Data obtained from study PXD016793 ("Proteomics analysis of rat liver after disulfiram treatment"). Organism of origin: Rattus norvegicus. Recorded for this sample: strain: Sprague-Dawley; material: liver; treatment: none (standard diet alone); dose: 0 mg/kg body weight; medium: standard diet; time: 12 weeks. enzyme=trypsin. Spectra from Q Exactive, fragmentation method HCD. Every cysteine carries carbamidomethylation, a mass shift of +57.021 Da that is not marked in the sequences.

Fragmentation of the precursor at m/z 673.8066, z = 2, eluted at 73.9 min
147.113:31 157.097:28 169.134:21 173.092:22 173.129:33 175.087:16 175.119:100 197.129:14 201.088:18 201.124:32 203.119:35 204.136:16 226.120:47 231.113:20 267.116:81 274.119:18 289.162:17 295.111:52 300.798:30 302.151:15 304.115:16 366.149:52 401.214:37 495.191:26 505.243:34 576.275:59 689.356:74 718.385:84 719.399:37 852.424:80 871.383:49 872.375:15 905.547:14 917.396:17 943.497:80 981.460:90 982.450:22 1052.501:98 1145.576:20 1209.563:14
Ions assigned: {"175.119": "y1", "289.162": "y2", "576.275": "y5", "689.356": "y6", "852.424": "y7", "981.460": "y8", "1052.501": "y9", "295.111": "b2", "366.149": "b3", "495.191": "b4", "231.113": "b2-64", "302.151": "b3-64", "267.116": "a2", "173.092": "int(AE-28)", "201.088": "int(AE)"}
Peptide candidates: {"M(+15.99)FAEYLASENR": 0.99}
Modified residues: oxidation on M1 | Chemical formula: C58H87N15O20S | Explained intensity: 51% | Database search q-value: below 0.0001